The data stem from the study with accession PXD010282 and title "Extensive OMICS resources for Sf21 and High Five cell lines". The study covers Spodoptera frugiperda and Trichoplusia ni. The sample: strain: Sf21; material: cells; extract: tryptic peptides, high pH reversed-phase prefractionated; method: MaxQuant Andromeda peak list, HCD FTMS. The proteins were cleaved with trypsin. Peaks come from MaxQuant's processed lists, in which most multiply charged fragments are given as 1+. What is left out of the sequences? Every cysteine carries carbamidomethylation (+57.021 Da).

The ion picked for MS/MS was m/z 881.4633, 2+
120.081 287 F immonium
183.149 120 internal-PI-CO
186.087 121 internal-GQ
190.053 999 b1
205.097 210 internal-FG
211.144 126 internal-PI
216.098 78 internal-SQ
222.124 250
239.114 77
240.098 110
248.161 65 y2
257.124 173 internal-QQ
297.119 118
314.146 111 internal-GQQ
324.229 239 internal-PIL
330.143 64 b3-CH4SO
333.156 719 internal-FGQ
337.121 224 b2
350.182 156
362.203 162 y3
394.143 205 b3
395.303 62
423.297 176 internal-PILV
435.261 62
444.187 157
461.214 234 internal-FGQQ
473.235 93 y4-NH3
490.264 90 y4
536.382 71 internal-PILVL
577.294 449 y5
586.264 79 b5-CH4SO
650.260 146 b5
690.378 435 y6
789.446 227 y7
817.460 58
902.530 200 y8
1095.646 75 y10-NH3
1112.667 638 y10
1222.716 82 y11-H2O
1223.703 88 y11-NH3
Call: [+42.0106]-M[+15.9949]FGQQPILVLSQNTK (prob. 0.99)
Mods: acetylation on the N-terminus and oxidation on M1
Elemental formula: C78H128N20O24S
Error: -0.6 ppm
Matched intensity: 87%
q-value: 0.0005
Taxon: Spodoptera frugiperda
Measured neutral mass: 1760.912 Da